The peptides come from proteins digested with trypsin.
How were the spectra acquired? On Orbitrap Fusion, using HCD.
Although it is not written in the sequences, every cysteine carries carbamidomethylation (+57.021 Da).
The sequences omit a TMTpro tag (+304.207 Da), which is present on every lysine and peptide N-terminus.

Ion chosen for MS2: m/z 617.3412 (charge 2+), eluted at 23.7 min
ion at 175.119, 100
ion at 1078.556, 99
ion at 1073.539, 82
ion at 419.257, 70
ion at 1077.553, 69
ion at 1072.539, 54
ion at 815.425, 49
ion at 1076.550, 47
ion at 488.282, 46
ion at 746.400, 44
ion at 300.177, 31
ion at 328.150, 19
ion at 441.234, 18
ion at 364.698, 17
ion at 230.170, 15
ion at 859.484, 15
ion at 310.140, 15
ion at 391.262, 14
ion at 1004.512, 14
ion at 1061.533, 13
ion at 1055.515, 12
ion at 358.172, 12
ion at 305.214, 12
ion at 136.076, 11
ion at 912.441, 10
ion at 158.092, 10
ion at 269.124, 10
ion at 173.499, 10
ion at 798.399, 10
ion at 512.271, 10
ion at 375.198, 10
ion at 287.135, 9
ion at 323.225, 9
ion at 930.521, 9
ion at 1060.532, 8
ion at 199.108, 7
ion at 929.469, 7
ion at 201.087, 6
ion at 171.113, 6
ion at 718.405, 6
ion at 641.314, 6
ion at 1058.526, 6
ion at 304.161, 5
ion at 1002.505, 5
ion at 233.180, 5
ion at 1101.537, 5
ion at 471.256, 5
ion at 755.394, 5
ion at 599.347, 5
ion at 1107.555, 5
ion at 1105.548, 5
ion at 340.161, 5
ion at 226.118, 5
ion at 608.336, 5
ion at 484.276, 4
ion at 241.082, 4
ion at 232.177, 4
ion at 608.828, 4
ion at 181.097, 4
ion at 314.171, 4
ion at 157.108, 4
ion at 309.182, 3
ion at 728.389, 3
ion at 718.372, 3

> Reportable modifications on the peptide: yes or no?
No, none.

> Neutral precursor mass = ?
It comes to 1232.668 Da, via (m/z − 1.00728) × 2.

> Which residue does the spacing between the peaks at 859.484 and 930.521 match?
That is a gap of 71.037, so it matches alanine (A) (residue mass 71.037).

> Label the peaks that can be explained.
  157.108 y1-H2O
  158.092 y1-NH3
  175.119 y1
  287.135 y2-NH3
  304.161 y2
  305.214 intact tag
  310.140 int(PTE-H2O)
  314.171 int(ELA)
  328.150 int(PTE)
  358.172 y3-NH3
  375.198 y3
  391.262 a1
  419.257 b1
  441.234 int(PTEL)
  471.256 y4-NH3
  488.282 y4
  512.271 int(PTELA)
  599.347 b3-H2O
  608.336 prec-H2O++
  608.828 prec-NH3++
  641.314 int(PTELAE)
  718.372 y6
  718.405 a4
  728.389 b4-H2O
  746.400 b4
  798.399 y7-NH3
  815.425 y7
  859.484 b5
  930.521 b6

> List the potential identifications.
NPTELAER
Reliability: 0.99
Alternative assignments: n/a

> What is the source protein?
HECT domain E3 ubiquitin protein ligase 4 (Hectd4, A0A8I5ZZM0), residues 151 to 158 (not unique: other genes encoding it, 1).